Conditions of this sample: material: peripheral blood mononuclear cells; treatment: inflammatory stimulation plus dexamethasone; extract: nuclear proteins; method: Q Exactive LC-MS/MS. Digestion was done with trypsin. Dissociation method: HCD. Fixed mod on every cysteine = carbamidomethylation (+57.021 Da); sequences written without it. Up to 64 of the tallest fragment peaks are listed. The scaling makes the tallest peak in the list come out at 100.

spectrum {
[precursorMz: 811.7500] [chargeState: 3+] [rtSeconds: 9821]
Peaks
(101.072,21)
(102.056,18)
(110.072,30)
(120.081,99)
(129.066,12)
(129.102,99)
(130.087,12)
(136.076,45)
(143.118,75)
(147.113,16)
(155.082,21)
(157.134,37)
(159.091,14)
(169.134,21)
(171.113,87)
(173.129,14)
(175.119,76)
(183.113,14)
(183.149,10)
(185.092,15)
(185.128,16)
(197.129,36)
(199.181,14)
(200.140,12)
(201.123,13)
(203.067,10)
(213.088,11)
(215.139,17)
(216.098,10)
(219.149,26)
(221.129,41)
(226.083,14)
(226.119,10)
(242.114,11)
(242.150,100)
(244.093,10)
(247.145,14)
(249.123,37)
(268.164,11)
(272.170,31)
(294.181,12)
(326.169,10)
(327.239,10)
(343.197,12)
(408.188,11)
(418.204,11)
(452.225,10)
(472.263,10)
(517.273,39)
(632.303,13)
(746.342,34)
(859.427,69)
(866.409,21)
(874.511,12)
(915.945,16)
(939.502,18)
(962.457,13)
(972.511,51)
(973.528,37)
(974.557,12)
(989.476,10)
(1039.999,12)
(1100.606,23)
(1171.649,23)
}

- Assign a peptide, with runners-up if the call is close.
  GLAITFVSDENDAKILNDVQDR
How sure: 99%
Close rivals: none

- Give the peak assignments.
  101.072 [imm. Q], 102.056 [imm. E], 120.081 [imm. F], 143.118 [a2], 157.134 [int LA-28], 171.113 [b2], 175.119 [y1], 185.128 [int LA], 197.129 [int IT-18], 200.140 [int AK], 203.067 [int SD], 215.139 [int IT], 216.098 [int EN-28], 219.149 [int FV-28], 221.129 [int TF-28], 226.083 [int EN-18], 242.150 [b3], 244.093 [int EN], 247.145 [int FV], 249.123 [int TF], 418.204 [y3], 517.273 [y4], 632.303 [y5], 746.342 [y6], 859.427 [y7], 866.409 [y15(2+)], 915.945 [y16(2+)], 972.511 [y8], 989.476 [y17(2+)], 1039.999 [y18(2+)], 1100.606 [y9], 1171.649 [y10]